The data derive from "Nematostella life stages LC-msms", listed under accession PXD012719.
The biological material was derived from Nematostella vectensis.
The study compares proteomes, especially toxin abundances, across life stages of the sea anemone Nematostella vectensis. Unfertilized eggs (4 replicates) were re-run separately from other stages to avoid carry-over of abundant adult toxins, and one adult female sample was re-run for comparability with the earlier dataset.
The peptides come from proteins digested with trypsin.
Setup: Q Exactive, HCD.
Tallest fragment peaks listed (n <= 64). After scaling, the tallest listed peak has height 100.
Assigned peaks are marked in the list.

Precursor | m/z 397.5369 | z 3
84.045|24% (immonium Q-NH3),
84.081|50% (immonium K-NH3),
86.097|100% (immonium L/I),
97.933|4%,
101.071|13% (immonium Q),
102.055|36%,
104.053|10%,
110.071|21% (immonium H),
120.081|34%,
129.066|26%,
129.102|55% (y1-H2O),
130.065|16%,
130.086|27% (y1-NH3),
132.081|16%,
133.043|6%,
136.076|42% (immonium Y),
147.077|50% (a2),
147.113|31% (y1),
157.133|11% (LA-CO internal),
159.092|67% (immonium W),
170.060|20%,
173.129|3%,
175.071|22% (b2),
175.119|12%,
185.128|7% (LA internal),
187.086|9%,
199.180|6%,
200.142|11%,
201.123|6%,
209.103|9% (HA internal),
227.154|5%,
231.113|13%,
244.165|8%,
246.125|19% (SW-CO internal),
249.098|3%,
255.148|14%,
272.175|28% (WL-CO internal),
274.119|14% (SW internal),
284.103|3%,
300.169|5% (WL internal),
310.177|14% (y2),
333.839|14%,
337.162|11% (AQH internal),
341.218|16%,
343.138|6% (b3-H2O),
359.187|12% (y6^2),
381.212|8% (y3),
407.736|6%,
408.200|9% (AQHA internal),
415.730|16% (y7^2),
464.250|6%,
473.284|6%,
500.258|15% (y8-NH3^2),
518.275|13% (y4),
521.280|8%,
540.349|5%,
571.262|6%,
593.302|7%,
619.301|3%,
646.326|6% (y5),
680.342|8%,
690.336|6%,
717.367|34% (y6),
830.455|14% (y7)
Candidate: SSWLAQHAYK
Reliability: confident
Mods: none; Chemical formula: C55H79N15O15; Theoretical neutral mass: 1189.5880 Da; Precursor mass error: +0.7 ppm; Bond coverage: 8 of 9; Source protein: Trimethyllysine dioxygenase, mitochondrial (NEMVEDRAFT_v1g122521, A7SLB9); Location: 60-69; Observed mass: 1189.589 Da; Stretches of unproven order: none